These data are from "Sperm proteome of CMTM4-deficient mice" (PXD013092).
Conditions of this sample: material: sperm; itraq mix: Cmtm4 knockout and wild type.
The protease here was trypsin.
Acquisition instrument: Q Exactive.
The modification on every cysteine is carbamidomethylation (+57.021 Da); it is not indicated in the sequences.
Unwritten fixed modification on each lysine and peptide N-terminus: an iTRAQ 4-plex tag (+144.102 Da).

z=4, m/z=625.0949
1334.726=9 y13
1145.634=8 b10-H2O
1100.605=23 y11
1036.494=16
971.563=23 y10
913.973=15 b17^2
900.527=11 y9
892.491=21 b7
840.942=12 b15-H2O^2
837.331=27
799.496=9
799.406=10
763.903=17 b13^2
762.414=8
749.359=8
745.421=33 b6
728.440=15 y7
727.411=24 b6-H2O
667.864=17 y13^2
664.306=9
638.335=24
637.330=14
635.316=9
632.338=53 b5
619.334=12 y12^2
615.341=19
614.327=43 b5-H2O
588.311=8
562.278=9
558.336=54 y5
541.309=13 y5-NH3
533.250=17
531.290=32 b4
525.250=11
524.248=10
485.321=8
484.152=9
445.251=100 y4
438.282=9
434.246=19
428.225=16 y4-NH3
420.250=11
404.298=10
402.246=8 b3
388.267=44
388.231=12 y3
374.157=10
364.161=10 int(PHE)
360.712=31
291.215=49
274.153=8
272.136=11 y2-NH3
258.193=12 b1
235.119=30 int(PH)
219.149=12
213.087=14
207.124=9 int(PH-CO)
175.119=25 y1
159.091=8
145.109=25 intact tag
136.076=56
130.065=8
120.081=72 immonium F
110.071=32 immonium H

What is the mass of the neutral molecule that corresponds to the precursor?
Multiplying (m/z − 1.00728) by 4 gives a neutral mass of 2496.350 Da.

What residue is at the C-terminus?
Residue: arginine (R).

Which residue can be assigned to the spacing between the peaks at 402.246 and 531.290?
The match is glutamate (E): gap 129.044, residue mass 129.043.

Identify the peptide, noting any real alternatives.
ISGETIFVTAPHEATAGIIGVNR
How sure: 0.99

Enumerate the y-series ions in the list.
y1, y3, y4, y5, y7, y9, y10, y11, y12 and y13.

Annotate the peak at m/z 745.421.
m/z 745.421 is labelled b6, which refers to the first 6 residues (ISGETI), charge 1+.